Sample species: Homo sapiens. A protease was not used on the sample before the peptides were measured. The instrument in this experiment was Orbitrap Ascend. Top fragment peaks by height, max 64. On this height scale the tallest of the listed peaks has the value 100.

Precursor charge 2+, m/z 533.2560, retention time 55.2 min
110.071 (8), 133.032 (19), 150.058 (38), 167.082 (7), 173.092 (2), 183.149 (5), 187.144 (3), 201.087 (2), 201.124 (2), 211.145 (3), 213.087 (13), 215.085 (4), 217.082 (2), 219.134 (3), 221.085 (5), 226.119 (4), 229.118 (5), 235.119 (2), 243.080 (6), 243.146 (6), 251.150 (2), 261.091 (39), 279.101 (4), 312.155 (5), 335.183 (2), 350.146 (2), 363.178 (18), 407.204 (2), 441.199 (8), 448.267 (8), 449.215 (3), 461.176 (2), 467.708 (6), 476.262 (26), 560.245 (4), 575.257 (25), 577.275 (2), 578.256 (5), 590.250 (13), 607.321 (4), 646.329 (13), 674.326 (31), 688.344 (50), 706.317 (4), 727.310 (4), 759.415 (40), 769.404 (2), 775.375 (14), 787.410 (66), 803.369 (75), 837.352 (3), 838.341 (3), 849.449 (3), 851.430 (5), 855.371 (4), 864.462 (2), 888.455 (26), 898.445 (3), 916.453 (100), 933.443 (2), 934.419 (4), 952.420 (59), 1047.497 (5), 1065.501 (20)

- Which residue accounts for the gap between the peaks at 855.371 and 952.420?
  The interval measures 97.049 and matches proline (P), residue mass 97.053.

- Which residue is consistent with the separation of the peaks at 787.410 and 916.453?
  Delta = 129.043; match: glutamate (E) (residue mass 129.043).

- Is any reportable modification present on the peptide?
  None to report.

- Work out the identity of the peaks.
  {"y1+": 150.058, "y2+": 279.101, "y5+": 590.250, "y6+": 727.310, "y7+": 855.371, "y8+": 952.420, "b2+": 211.145, "b4+": 476.262, "b6+": 688.344, "b7+": 787.410, "b8+": 916.453, "y2-H2O+": 261.091, "y7-H2O+": 837.352, "y7-NH3+": 838.341, "y8-H2O++": 467.708, "b7-H2O+": 769.404, "b8-H2O+": 898.445, "a2+": 183.149, "a4+": 448.267, "a7+": 759.415, "a8+": 888.455, "parent+": 1065.501, "internal-VE-CO": 201.124, "internal-PD": 213.087, "internal-PQ": 226.119, "internal-VE": 229.118, "internal-HP": 235.119, "internal-PDV": 312.155, "internal-HPD": 350.146, "internal-PQH": 363.178, "internal-PDVE": 441.199, "internal-HPDV": 449.215, "internal-PQHPD": 575.257, "internal-PQHPDV": 674.326, "imm(H)": 110.071}

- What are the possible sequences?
  LPQHPDVEM, 99%

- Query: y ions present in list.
  y1, y2, y5, y6, y7 and y8.

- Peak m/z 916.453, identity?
  m/z 916.453 is assigned as b8+, that is, the first 8 residues (LPQHPDVE), charge 1+.

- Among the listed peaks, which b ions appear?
  b2, b4, b6, b7 and b8.